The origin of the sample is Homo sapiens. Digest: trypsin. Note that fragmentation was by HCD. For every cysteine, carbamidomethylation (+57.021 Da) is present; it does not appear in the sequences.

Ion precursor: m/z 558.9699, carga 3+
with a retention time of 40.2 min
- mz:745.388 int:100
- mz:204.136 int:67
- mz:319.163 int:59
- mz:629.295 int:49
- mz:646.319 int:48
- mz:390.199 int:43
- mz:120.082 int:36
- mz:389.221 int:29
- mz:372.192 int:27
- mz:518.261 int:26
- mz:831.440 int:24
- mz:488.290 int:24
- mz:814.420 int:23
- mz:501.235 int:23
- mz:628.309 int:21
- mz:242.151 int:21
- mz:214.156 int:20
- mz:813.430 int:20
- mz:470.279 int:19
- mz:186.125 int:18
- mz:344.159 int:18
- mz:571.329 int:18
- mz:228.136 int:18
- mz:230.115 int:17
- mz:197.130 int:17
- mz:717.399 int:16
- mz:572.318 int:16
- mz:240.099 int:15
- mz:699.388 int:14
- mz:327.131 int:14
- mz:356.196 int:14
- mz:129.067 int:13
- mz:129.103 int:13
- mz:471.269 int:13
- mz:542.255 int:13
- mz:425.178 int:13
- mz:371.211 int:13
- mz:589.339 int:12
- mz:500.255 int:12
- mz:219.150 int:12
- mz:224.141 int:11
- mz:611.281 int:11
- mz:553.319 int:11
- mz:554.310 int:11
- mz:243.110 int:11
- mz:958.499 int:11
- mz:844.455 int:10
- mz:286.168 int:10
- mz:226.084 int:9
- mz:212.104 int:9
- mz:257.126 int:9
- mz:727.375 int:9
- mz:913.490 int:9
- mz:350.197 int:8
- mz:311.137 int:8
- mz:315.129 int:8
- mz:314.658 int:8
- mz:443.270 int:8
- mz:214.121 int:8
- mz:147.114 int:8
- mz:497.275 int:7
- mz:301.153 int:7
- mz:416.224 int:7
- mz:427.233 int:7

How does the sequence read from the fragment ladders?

Precursor record: m/z 558.9699 | charge 3+ | neutral mass 1673.888 Da.

The y ions, taken from the C-terminus, build up from water plus a proton (19.018):
y1 147.114: +128.096 = K
y2 204.136: +57.022 = G
y3 319.163: +115.027 = perhaps D
y4 390.199: +71.036 = A
y5 518.261: +128.062 = Q
y6 646.319: +128.058 = Q
y7 745.388: +99.069 = V
y8 844.455: +99.067 = V
y9 958.499: +114.044 = N
Between the last y ion and the whole peptide (MH+): 716.40 = an unassigned stretch

b ladder, read from the N-terminal end, beginning with a proton (1.007):
b2 242.151: +241.144 = possibly L/I + Q (order not shown)
b3 389.221: +147.070 = F
b4 488.290: +99.069 = V
b5 589.339: +101.049 = T
b6 717.399: +128.060 = Q
b7 831.440: +114.041 = N

These steps get as far as <241.144>FVTQNVVQQA<115.027>GK, leaving the gaps open.

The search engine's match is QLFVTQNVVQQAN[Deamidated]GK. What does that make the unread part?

- QL: calculated 241.143, observed 241.144
- N[Deamidated]: calculated 115.027, observed 115.027
The whole peptide comes to 1673.874 Da, against 1673.888 measured.

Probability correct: 0.99
Peak assignments: y7 745.388, y2 204.136, y3 319.163, y6-NH3 629.295, y6 646.319, y4 390.199, Imm-F 120.082, b3 389.221, b3-NH3 372.192, y5 518.261, b7 831.440, b4 488.290, b7-NH3 814.420, y5-NH3 501.235, b2 242.151, a2 214.156, b7-H2O 813.430, b4-H2O 470.279, y2-H2O 186.125, TQN internal 344.159, b5-H2O 571.329, VQ internal 228.136, TQ internal 230.115, b6 717.399, b6-H2O 699.388, VQQ internal 356.196, y1-H2O 129.103, b3-H2O 371.211, b5 589.339, b2-H2O 224.141, QN internal 243.110, y9 958.499, y8 844.455, TQ-H2O internal 212.104, QQ internal 257.126, b8-NH3 913.490, QAN[Deamidated] internal 315.129, NV internal 214.121, y1 147.114, y3-H2O 301.153, VQQA internal 427.233